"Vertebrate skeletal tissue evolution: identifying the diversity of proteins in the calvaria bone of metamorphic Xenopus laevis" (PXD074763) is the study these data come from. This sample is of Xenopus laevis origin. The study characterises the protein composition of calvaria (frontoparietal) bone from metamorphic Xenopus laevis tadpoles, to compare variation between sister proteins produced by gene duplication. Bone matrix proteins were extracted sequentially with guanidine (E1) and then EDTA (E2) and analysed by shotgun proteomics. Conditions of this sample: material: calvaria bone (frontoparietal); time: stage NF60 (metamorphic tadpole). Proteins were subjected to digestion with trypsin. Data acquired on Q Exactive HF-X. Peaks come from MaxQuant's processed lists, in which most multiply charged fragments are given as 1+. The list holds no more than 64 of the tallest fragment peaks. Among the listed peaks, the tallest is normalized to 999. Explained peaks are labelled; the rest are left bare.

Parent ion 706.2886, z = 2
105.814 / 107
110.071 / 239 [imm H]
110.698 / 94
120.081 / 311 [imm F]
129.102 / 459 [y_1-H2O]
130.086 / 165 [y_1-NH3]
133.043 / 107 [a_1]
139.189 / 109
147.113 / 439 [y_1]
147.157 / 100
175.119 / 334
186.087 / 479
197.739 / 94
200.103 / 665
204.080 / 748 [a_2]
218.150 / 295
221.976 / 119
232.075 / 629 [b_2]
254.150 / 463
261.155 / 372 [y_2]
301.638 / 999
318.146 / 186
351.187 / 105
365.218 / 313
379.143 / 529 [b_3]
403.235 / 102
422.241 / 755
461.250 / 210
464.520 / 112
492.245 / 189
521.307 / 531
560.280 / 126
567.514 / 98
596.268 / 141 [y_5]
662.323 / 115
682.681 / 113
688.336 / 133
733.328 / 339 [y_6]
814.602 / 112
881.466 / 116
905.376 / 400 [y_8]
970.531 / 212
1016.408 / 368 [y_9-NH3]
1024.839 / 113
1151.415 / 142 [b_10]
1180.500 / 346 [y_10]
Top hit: C(+57.02)AFQGDHGYDNK
Conf.: confident
Formula: C59H82N18O21S; Precursor mass error: +0.3 ppm; Cleavages seen: 7 of 11; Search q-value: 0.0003; Neutral mass: 1410.563 Da; Stretches of unproven order: C1-A2, G5-D6, G8-D10